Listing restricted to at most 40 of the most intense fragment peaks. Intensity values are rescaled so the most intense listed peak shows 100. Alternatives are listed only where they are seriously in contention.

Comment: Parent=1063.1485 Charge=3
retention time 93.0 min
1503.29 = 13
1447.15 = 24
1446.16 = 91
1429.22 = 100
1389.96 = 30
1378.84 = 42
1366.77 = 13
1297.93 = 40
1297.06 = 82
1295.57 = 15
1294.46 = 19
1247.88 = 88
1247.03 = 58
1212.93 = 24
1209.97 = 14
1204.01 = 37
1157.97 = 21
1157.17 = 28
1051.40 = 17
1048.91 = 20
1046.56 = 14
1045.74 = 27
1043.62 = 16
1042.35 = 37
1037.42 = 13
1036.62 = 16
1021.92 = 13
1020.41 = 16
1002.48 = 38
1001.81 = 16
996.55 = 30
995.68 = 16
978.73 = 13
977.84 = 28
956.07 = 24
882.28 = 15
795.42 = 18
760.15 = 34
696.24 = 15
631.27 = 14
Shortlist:
1. AIM(+15.99)TYVSC(+57.02)FYHAFAGAEQAETAANRIC(+47.98)K (prob. 30%)
2. anything else (prob. 70%)
Precursor neutral mass: 3186.424 Da
Fragment matches: 1001.81 y26 3+, 1204.01 y21 2+, 1247.03 y22 2+, 1297.06 y23 2+, 1446.16 b26 2+

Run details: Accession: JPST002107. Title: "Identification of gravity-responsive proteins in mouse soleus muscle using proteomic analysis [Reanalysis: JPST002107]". The analysed material came from Mus musculus. Recorded for this sample: strain: C57BL/6J; material: soleus muscle; treatment: hindlimb unloading. Cleavage enzyme: trypsin. Recorded on LTQ Orbitrap Elite. MS2 resolution: low (0.5 m/z tolerance).